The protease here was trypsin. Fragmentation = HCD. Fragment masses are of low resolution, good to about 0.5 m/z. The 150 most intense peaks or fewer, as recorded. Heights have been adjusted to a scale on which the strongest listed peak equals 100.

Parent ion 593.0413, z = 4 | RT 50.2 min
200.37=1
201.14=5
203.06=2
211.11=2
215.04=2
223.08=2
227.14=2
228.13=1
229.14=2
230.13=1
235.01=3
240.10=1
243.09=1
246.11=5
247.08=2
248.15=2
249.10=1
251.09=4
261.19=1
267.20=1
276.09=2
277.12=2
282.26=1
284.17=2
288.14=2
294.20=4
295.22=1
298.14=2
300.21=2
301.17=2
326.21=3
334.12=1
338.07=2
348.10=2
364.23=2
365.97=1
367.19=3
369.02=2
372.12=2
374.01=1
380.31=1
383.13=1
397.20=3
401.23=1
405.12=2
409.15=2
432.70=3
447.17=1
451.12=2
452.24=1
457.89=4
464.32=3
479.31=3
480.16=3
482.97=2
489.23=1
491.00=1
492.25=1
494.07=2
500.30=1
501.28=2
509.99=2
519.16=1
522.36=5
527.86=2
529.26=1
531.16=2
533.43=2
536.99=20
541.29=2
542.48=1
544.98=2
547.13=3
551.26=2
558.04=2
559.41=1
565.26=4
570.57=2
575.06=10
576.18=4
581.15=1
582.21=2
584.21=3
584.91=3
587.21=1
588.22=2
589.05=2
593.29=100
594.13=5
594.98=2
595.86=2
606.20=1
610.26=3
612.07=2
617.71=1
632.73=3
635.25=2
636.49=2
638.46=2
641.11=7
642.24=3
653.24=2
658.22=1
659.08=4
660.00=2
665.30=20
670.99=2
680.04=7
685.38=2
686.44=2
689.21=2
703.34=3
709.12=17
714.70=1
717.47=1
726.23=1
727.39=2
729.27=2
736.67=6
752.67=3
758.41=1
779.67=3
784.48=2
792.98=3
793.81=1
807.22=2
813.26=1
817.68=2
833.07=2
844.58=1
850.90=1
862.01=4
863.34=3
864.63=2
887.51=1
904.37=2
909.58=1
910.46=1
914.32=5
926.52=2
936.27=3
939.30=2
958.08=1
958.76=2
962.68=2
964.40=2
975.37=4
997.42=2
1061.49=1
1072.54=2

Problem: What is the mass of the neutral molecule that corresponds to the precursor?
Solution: Applying (m/z − 1.00728) × 4 yields 2368.136 Da.

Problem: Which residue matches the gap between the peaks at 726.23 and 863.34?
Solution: Here the gap is 137.11, a match for histidine (H) with its residue mass of 137.06.

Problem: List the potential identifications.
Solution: GGMMAAEHLLSLGHTHMMGIFK (confident, 99%)

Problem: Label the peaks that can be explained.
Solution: 246.11 -> b3+, 294.20 -> y2+, 464.32 -> y4+, 519.16 -> b6+, 575.06 -> y15+++, 665.30 -> y18+++, 680.04 -> y12++, 703.34 -> b14++, 709.12 -> y19+++, 726.23 -> y6+, 736.67 -> y13++, 792.98 -> y14++, 863.34 -> y7+, 964.40 -> y8+

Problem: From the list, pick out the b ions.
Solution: b3, b6 and b14.

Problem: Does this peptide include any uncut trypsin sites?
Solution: None present.

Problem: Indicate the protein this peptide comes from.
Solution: Arabinose metabolism transcriptional repressor (araR, P96711), residues 188 to 209.

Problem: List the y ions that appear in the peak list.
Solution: y2, y4, y6, y7, y8, y12, y13, y14, y15, y18 and y19.